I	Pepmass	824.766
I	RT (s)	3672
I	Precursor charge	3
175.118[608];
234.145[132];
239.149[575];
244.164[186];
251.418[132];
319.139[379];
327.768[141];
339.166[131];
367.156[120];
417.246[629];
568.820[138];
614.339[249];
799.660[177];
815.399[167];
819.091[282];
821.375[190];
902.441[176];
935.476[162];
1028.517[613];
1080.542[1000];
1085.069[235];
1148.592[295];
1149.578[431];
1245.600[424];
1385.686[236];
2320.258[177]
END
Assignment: unidentified

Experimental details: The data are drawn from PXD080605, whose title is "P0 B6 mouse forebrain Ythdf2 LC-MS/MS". This sample is of Mus musculus origin. Sample details: strain: C57BL/6; material: forebrain; time: postnatal day 0; genotype: Mettl14 conditional knockout (Nestin-Cre); treatment: Ythdf2 antibody pull-down; extract: co-immunoprecipitation, in-gel digest. The digest was prepared with trypsin. Instrument: Q Exactive Plus, HCD.